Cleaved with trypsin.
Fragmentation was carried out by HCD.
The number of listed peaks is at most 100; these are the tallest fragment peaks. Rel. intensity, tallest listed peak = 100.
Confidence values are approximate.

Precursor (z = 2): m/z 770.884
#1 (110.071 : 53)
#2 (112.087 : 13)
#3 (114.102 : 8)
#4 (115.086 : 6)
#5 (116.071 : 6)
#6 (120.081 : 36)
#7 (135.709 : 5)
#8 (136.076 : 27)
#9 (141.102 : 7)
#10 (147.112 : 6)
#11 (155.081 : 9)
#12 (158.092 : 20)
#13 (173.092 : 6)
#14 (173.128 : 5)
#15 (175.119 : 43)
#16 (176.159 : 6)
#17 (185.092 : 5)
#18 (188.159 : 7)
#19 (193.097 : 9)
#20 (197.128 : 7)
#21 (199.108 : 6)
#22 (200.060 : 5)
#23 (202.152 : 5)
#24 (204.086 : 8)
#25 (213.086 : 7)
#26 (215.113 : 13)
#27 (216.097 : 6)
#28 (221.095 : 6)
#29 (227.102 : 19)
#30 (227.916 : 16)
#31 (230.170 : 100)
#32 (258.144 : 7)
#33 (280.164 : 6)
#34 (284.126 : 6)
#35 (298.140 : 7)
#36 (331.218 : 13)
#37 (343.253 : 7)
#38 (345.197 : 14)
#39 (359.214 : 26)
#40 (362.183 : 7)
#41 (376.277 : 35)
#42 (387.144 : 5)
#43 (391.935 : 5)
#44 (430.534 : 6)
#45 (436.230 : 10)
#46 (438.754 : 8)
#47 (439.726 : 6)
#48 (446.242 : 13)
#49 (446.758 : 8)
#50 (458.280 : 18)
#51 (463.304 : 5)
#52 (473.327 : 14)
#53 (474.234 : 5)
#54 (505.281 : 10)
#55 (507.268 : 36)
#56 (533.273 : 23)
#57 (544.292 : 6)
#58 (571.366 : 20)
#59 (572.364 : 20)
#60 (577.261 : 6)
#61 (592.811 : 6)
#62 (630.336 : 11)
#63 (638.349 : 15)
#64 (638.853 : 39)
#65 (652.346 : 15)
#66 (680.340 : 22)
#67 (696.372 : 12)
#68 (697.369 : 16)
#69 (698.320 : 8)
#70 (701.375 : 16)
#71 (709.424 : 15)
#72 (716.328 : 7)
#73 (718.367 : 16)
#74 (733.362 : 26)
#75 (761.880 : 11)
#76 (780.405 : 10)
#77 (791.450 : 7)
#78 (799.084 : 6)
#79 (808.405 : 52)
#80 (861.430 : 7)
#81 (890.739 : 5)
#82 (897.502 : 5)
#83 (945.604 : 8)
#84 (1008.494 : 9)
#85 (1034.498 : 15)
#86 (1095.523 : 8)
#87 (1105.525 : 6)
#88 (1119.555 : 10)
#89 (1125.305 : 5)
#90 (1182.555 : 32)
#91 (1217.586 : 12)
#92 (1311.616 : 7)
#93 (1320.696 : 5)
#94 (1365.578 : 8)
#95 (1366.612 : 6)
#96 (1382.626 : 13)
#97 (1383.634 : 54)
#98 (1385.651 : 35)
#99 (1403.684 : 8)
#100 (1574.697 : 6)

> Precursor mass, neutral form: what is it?
By the relation M = (m/z − 1.00728) × 2, M is 1539.753 Da.

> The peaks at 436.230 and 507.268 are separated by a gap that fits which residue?
The interval measures 71.038 and matches alanine (A), residue mass 71.037.

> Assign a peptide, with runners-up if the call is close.
(tmt)-ESSFQPEAGFGR [very strong]

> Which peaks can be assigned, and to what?
175.12 is y1+ +R; 436.23 is y4+ +GFG; 507.27 is y5+ +A; 733.36 is y7+ +PE; 861.43 is y8+ +Q; 1008.49 is y9+ +F; 1095.52 is y10+ +S; 1182.56 is y11+ +S; 359.21 is b1+ +(tmt)-E; 446.24 is b2+ +S; 533.27 is b3+ +S; 680.34 is b4+ +F; 808.41 is b5+ +Q; 1034.50 is b7+ +PE; 1105.53 is b8+ +A; 158.09 is y1-NH3+; 215.11 is y2-NH3+; 362.18 is y3-NH3+; 716.33 is y7-NH3+; 331.22 is a1+; 505.28 is a3+; 780.41 is a5+; 761.88 is p-H2O++; 298.14 is int PEA; 112.09 is R-NH3 immonium; 120.08 is F immonium; 230.17 is cleaved tag

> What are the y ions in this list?
y1, y4, y5, y7, y8, y9, y10 and y11.